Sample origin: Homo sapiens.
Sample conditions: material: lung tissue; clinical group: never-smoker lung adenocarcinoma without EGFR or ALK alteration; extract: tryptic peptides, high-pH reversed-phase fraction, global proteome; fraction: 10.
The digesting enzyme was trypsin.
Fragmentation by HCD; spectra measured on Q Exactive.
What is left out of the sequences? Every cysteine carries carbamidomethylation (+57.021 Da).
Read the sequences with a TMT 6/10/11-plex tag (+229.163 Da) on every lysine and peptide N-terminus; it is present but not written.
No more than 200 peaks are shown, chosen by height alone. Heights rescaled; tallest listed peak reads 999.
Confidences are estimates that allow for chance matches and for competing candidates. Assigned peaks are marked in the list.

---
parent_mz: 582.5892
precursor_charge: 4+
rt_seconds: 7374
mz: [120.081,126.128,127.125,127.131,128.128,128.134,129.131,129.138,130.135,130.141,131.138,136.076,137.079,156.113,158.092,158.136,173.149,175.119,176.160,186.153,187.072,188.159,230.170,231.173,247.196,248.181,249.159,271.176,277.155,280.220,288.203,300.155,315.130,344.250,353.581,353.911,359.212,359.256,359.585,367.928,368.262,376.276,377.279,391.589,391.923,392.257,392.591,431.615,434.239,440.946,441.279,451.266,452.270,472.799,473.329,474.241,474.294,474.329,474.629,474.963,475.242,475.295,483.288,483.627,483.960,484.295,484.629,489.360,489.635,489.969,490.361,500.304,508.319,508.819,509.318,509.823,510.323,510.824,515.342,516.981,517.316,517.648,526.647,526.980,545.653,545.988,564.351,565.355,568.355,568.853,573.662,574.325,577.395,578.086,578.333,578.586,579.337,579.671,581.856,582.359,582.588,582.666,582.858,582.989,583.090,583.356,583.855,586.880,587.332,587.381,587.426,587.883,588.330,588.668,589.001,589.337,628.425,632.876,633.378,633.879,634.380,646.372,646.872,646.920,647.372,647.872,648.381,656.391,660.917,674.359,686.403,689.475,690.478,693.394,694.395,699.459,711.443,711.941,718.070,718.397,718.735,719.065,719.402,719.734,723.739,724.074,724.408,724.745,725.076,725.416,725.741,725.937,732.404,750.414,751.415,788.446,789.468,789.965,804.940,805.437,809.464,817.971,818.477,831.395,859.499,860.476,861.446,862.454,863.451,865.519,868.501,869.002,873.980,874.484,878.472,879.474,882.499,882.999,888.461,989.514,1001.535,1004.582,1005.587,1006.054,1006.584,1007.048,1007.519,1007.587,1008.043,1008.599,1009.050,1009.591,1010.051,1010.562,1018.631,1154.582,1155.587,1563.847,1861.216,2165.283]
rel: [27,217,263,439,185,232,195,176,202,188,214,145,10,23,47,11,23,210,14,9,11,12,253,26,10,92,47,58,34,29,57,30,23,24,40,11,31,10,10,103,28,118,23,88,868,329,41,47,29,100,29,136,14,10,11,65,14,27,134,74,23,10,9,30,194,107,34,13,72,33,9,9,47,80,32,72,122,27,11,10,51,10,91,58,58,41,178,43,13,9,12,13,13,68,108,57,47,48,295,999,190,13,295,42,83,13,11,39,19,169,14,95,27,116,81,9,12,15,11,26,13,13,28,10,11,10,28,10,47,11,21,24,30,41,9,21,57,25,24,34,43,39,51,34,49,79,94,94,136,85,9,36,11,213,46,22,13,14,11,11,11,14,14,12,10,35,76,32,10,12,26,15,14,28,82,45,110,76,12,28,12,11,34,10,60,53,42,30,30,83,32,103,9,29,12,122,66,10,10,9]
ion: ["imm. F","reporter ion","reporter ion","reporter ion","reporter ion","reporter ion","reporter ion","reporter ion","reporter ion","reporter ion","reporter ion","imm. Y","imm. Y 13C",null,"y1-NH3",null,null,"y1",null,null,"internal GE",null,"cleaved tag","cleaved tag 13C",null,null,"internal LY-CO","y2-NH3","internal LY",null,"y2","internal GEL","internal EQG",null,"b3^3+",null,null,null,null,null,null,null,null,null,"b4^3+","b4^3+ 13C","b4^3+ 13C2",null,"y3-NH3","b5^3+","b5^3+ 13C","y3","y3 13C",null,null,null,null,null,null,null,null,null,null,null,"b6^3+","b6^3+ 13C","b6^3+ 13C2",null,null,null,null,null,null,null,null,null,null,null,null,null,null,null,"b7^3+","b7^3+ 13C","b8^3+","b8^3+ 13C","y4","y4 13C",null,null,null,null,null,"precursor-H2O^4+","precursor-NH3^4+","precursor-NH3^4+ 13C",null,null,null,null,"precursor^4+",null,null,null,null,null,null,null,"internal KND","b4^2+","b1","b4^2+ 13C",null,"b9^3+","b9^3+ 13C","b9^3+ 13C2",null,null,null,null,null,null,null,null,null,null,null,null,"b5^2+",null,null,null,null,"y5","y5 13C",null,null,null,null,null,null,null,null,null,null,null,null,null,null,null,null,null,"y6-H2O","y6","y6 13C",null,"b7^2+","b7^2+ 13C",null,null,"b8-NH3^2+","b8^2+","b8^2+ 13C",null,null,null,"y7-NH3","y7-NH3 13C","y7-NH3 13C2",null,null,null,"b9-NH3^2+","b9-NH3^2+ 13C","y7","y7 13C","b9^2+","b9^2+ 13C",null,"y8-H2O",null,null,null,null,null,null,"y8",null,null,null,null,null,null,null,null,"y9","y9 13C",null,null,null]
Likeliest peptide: KKNDFEQGELYLR
Estimated probability: 99%
PTMs: only the fixed ones
Chemical formula: C97[13C]12H174N23[15N]3O29
Explained intensity: 58%
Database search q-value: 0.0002
Source protein: Serine beta-lactamase-like protein LACTB, mitochondrial (LACTB, P83111)
Taxon: Homo sapiens
Order not fixed by the main ion series: K2-N3